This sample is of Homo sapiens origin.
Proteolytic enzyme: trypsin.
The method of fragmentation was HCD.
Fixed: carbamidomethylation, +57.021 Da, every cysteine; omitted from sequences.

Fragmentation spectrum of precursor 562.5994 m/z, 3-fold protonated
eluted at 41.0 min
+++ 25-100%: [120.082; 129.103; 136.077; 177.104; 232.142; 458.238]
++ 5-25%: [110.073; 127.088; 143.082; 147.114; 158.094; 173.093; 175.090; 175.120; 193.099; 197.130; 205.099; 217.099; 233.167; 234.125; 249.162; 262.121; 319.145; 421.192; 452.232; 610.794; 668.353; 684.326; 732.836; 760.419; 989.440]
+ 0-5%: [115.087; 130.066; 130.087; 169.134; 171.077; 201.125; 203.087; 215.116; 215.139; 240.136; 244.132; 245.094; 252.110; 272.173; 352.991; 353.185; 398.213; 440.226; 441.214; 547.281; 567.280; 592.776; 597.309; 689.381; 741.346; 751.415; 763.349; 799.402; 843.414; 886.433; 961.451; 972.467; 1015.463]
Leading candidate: GFNFSTESMARPEGR - firm, 99%
Modified residues: none; Matched intensity: 65%; Backbone bonds with an ion: 8 of 14; Protein: Glutathione hydrolase 5 proenzyme (GGT5, P36269); Position in protein: 301-315; Taxon: Homo sapiens; Observed mass: 1684.776 Da
Peak annotations: F immonium (120.082), a2 (177.104), y2 (232.142), y4 (458.238), y1 (175.120), y11 2+ (610.794), b2 (205.099), internal FN-CO (234.125), y12 2+ (684.326), y6-NH3 (668.353), b3 (319.145), y13-NH3 2+ (732.836), y8 2+ (452.232), internal FN (262.121), y1-NH3 (158.094), internal MA-CO (175.090), y10 2+ (567.280), y13 2+ (741.346), y9-NH3 (1015.463), y2-NH3 (215.116), y7-NH3 (799.402), y8-NH3 (886.433), internal MA (203.087), y4-H2O (440.226), y4-NH3 (441.214), y5-NH3 (597.309)